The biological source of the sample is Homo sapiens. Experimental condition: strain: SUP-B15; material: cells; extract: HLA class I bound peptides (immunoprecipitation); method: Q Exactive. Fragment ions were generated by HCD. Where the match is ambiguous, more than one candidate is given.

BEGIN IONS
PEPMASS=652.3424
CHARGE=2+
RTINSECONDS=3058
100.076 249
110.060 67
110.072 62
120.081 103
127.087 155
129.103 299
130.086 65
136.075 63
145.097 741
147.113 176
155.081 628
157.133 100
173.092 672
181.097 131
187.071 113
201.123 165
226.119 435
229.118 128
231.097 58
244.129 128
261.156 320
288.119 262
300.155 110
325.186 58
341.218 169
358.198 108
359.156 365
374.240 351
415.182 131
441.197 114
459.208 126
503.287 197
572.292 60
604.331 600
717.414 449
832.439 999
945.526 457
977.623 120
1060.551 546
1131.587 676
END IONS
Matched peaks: y1-H2O at 129.103, y1-NH3 at 130.086, a2 at 145.097, y1 at 147.113, b2-H2O at 155.081, b2 at 173.092, internal AD at 187.071, internal DL-CO at 201.123, b3-H2O at 226.119, internal DL at 229.118, internal TE at 231.097, b3 at 244.129, y2 at 261.156, internal TAD at 288.119, internal ADL at 300.155, b4 at 359.156, y3 at 374.240, internal ADLD at 415.182, internal DITE at 459.208, y4 at 503.287, y5 at 604.331, y6 at 717.414, y7 at 832.439, y8 at 945.526, y9 at 1060.551, y10 at 1131.587
Likeliest peptide: ATADLDITEINK
Reliability: firm, 99%
Mods: none
Theoretical neutral mass: 1302.6667 Da
Mass error: +2.7 ppm
Share of listed intensity explained: 86%
Organism: Homo sapiens
Residues the ladder does not order: A1-T2